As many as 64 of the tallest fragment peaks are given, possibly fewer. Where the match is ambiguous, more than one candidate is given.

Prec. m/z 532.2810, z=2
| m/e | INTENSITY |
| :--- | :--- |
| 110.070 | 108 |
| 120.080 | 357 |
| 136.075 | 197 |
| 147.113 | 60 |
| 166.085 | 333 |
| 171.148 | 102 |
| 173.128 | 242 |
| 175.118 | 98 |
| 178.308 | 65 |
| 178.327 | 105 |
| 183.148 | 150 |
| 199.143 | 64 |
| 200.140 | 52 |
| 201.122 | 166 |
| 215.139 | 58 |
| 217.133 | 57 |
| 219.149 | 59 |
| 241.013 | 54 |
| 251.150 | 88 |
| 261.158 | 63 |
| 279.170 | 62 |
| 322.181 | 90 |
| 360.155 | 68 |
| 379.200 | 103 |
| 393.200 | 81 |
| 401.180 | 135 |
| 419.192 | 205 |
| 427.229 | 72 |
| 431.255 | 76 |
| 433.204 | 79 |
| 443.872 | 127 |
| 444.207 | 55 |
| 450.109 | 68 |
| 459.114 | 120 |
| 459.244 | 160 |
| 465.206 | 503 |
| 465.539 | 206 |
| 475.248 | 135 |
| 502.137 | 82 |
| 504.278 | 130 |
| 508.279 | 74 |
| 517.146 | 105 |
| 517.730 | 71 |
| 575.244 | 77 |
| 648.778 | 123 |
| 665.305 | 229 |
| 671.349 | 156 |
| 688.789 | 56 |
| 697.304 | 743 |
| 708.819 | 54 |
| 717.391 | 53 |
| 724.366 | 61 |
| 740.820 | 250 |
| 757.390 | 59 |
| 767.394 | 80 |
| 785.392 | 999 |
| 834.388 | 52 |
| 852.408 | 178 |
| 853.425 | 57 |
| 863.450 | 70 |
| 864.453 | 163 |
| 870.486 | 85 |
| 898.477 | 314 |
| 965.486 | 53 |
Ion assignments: {"166.085": "y1+ +F", "279.170": "y2+ +I", "251.150": "b2+ +LH", "671.349": "b6+", "785.392": "b7+ +N", "393.200": "b7++", "898.477": "b8+ +I", "261.158": "y2-H2O+", "217.133": "b4-H2O++", "870.486": "a8+", "110.070": "imm H", "120.080": "imm F", "136.075": "imm Y"}
Proposed peptides:
- LHSLGYNIF, probability 98%
Monoisotopic mass: 1062.5498 Da
Precursor mass error: -2.2 ppm
Cleavages seen: 4 of 8
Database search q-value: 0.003
Peptide ends: one end was not made by the enzyme
Order taken from the database: L1-H2, S3-Y6

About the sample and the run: Species listed for the study: Yarrowia lipolytica and Rhodotorula toruloides. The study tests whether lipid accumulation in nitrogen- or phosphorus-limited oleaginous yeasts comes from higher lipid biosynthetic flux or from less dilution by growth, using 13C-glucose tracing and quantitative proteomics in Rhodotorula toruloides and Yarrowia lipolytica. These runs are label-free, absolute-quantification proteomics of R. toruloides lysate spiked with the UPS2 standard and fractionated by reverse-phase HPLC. The sample: strain: IFO0880; material: cells; method: label-free data-dependent acquisition, Orbitrap Fusion Lumos. Protease: trypsin. Fragmented using HCD.